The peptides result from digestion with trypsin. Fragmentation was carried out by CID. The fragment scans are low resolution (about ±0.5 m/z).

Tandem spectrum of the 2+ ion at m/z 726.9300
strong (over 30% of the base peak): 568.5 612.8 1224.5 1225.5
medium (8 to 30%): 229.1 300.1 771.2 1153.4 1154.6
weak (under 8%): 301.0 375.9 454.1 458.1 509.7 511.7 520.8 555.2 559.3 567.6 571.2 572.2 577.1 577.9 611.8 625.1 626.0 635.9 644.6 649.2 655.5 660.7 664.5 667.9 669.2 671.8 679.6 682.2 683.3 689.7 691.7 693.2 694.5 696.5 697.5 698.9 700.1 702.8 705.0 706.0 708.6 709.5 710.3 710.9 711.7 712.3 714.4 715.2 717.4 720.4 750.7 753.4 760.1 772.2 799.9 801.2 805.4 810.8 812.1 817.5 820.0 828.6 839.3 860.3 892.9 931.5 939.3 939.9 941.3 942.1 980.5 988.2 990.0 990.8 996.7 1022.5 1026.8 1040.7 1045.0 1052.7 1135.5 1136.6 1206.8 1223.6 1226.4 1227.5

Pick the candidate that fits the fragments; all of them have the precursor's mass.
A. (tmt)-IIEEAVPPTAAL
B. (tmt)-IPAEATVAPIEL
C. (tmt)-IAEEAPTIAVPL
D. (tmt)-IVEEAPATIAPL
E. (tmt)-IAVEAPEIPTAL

The answer is (tmt)-IVEEAPATIAPL, option D.

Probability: 0.99
Ion assignments:
y2 229.1
y3 300.1
b4 700.1
b5 771.2
b7 939.3
b8 1040.7
b9 1153.4
b10 1224.5
b5 13C 772.2
b9 13C 1154.6
b10 13C 1225.5